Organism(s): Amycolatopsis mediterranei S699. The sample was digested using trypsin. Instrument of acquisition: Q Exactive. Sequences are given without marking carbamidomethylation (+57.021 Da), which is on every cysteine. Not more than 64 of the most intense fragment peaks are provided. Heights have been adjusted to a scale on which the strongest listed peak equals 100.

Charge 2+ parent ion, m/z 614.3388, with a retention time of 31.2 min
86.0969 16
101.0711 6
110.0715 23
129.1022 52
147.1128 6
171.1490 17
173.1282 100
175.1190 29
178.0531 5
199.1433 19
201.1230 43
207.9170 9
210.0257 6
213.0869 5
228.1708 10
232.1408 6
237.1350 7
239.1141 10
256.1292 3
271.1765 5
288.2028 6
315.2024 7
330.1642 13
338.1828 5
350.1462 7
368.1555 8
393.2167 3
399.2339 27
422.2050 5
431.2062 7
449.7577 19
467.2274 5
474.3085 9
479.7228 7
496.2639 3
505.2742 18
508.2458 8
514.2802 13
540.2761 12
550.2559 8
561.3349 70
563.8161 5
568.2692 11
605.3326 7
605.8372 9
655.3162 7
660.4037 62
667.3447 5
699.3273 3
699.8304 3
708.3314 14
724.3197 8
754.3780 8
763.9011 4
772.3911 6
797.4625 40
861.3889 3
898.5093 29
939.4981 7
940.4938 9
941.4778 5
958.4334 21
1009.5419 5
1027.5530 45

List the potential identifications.
- TVETHVSSVLR: 0.99

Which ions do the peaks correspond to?
* 86.0969 = imm(L/I)
* 110.0715 = imm(H)
* 173.1282 = a2
* 175.1190 = y1
* 201.1230 = b2
* 237.1350 = int. HV
* 239.1141 = int. TH
* 271.1765 = y2-NH3
* 288.2028 = y2
* 330.1642 = b3
* 338.1828 = int. THV
* 350.1462 = int. ETH-H2O
* 368.1555 = int. ETH
* 399.2339 = y7++
* 449.7577 = y8++
* 467.2274 = int. VETH
* 474.3085 = y4
* 505.2742 = y9-H2O++
* 514.2802 = y9++
* 540.2761 = a5
* 550.2559 = b5-H2O
* 561.3349 = y5
* 563.8161 = y10++
* 568.2692 = b5
* 605.3326 = parent-H2O++
* 605.8372 = parent-H2O++ isotope
* 660.4037 = y6
* 667.3447 = b6
* 754.3780 = b7
* 797.4625 = y7
* 898.5093 = y8
* 1009.5419 = y9-H2O
* 1027.5530 = y9

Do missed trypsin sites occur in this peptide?
No missed sites.

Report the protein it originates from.
Two-component system response regulator (RAM_04025, A0A9R0NRG2), residues 196 to 206.

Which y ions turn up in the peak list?
y1, y2, y4, y5, y6, y7, y8, y9 and y10.